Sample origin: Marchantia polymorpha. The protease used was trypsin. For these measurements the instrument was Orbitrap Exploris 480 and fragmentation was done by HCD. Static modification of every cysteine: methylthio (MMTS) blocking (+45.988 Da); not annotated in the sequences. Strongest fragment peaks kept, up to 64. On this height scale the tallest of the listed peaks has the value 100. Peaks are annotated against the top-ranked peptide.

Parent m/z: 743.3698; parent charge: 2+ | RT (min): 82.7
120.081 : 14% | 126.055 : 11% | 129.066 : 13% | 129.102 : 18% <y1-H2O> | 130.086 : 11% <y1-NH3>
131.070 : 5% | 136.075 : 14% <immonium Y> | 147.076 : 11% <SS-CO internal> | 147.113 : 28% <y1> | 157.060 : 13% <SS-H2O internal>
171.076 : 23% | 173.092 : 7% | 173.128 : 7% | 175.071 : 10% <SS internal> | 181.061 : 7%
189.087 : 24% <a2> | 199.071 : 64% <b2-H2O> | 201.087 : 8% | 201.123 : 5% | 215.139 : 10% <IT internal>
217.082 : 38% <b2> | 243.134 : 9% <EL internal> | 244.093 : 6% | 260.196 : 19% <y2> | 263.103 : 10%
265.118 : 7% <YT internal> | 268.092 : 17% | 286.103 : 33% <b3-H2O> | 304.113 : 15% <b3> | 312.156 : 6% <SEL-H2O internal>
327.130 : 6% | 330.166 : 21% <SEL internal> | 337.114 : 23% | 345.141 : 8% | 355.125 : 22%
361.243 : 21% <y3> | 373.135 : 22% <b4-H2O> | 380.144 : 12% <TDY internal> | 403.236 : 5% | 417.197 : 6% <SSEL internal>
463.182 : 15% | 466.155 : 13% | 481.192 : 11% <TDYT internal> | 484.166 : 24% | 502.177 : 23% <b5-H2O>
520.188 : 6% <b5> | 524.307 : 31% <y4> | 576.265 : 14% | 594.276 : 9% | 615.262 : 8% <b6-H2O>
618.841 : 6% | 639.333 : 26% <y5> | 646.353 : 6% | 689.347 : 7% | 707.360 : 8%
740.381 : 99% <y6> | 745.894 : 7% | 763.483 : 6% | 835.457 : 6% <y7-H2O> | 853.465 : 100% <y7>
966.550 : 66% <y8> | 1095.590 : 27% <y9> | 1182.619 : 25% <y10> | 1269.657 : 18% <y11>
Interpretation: ESSSELITDYTLK
Certainty: 99%
Precursor mass error: +0.3 ppm; Explained intensity: 73%; Bond coverage: 11 of 12; Species: Marchantia polymorpha; Neutral mass: 1484.725 Da; Order taken from the database: E1-S2